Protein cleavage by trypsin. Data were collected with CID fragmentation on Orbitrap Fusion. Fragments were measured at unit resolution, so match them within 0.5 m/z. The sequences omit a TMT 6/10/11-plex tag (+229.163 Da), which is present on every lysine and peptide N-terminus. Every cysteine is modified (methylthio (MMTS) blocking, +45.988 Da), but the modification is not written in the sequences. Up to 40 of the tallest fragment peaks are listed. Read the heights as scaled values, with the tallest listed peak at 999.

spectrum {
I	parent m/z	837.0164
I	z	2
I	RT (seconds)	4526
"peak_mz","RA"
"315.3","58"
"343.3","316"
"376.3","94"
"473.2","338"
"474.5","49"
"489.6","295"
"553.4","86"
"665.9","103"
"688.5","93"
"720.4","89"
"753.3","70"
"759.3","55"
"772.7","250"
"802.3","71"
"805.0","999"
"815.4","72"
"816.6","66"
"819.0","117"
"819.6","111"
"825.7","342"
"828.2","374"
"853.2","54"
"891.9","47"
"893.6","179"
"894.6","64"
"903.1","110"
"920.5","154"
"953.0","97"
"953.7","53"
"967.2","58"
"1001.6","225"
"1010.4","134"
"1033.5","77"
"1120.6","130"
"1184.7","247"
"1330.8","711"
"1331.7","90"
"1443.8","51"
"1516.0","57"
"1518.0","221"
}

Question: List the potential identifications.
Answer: {"LPISLTNTDLK": "99%"}

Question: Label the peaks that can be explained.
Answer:
y1: 376.3
y5: 819.6
y6: 920.5
y8: 1120.6
y10: 1330.8
y10^2: 665.9
b1: 343.3
b3: 553.4
b9: 1184.7
y4-NH3: 688.5
a1: 315.3
p-H2O^2: 828.2
y10 isotope: 1331.7

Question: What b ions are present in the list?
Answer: b1, b3 and b9.

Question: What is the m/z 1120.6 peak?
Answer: Ion y8 is the peak at m/z 1120.6: the last 8 residues (SLTNTDLK), charge 1+.